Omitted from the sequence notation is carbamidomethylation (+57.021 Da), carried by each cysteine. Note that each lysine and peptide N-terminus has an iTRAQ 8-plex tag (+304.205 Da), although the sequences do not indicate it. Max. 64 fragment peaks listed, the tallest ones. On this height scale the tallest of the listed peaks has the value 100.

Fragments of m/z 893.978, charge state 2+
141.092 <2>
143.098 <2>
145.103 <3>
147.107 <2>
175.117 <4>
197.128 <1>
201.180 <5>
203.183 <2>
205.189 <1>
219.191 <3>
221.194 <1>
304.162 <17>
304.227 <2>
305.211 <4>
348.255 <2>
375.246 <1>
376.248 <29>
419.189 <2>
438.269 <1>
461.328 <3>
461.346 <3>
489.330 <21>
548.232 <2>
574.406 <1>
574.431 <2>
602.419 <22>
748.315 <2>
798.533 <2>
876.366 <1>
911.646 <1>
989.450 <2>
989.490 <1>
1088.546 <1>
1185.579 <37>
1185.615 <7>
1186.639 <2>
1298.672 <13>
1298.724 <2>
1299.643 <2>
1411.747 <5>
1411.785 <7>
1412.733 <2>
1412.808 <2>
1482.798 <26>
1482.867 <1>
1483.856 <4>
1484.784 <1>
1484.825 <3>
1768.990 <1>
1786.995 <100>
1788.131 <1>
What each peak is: 1786.995 parent | 1185.579 y10 | 376.248 b1 | 602.419 b3 | 489.330 b2 | 304.162 y2 | 1298.672 y11 | 1411.747 y12 | 1483.856 b11 | 175.117 y1 | 305.211 cleaved tag | 461.346 a2 | 548.232 y4 | 574.431 a3 | 419.189 y3 | 989.450 y8 | 748.315 y6 | 798.533 b5 | 348.255 a1 | 876.366 y7 | 197.128 internal PV | 438.269 internal PVLQ
Top hit: AILPVLQAEEDER
Posterior probability: 99%
Elemental formula: C71[13C]7H131N20[15N]O26; Monoisotopic mass: 1785.9779 Da; Share of listed intensity explained: 76%; Bonds covered: 10 of 12; Precursor neutral mass: 1785.941 Da

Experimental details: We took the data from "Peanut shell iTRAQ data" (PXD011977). The sample under study is from Arachis hypogaea. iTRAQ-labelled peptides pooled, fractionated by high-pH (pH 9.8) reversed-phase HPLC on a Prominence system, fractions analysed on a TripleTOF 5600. Sample details: run type: fraction series; material: shell; extract: high-pH reversed-phase peptide fraction; itraq channels: mixed treatment conditions. Digestion was done with trypsin. Instrument used: TripleTOF 5600.